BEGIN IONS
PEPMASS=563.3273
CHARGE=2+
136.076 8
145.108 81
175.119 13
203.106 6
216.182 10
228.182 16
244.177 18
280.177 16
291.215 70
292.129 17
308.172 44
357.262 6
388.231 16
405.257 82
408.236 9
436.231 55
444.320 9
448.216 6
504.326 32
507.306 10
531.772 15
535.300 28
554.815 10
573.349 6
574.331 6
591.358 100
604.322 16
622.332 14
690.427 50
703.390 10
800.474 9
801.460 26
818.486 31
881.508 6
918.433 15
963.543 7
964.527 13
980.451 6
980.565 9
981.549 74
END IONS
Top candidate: (itraq4)-YQVSVNK(itraq4) (almost certain)
PTMs: an iTRAQ 4-plex tag on the N-terminus and an iTRAQ 4-plex tag on K7; Molecular formula: C45[13C]6H84N12[15N]2O14; Theoretical neutral mass: 1124.6433 Da; Error: -2.9 ppm; Explained intensity: 75%; Bond coverage: 6 of 6; Protein: Fibrinogen beta chain (Fgb, Q8K0E8); Measured neutral mass: 1124.640 Da
Ions assigned: {"immonium Y": 136.076, "tag ion": 145.108, "a1+": 280.177, "y1+": 291.215, "b1+": 308.172, "y2-NH3+": 388.231, "y2+": 405.257, "a2+": 408.236, "b2+": 436.231, "y3+": 504.326, "a3+": 507.306, "b3+": 535.300, "prec-NH3++": 554.815, "y4-H2O+": 573.349, "y4-NH3+": 574.331, "y4+": 591.358, "b4-H2O+": 604.322, "b4+": 622.332, "y5+": 690.427, "b5-H2O+": 703.390, "y6-H2O+": 800.474, "y6-NH3+": 801.460, "y6+": 818.486}

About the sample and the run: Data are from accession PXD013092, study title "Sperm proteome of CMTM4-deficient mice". Biological source: Mus musculus. Recorded for this sample: material: sperm; itraq mix: Cmtm4 knockout and wild type. Protein digestion was performed with trypsin. Acquisition instrument: Q Exactive.